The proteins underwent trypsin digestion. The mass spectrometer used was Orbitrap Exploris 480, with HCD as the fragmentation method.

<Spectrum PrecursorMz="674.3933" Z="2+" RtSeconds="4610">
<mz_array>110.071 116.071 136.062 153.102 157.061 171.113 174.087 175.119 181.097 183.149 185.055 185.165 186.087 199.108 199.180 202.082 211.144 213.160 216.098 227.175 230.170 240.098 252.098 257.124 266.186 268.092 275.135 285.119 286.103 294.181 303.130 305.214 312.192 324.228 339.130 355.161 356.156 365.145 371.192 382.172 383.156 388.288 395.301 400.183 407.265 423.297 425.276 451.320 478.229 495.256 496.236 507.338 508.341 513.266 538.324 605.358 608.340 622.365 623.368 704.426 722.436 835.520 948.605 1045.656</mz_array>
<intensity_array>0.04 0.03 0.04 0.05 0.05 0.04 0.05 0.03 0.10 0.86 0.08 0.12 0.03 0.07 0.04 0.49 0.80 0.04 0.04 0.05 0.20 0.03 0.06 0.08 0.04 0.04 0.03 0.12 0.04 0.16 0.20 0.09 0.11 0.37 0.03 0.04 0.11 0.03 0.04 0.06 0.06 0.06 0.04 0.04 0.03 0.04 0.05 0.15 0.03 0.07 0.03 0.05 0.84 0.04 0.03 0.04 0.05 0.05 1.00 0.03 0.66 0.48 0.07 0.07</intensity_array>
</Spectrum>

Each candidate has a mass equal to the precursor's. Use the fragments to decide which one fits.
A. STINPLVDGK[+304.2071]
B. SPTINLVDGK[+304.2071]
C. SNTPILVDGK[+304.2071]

Answer: C (SNTPILVDGK[+304.2071]). The b and y ions that match come to 6 for A, 6 for B and 11 for C.

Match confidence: almost certain, 99%
Assignments: 623.368: y3; 183.149: int(PI-28); 508.341: y2; 211.144: int(PI); 722.436: y4; 202.082: b2; 835.520: y5; 324.228: int(PIL); 303.130: b3; 294.181: int(TPI-18); 451.320: y1; 185.165: int(LV-28); 285.119: b3-18; 312.192: int(TPI); 181.097: int(TP-18); 305.214: intact tag; 185.055: b2-17; 948.605: y6; 1045.656: y7; 199.108: int(TP); 495.256: b5-18; 382.172: b4-18; 383.156: b4-17; 425.276: int(TPIL); 622.365: y9-17^2; 608.340: b6-18; 227.175: int(IL); 174.087: a2; 171.113: int(TP-28); 216.098: int(NT); 513.266: b5; 605.358: y3-18; 286.103: b3-17; 400.183: b4; 199.180: int(IL-28); 423.297: int(PILV); 213.160: int(LV); 275.135: a3; 704.426: y4-18; 538.324: int(PILVD); 496.236: b5-17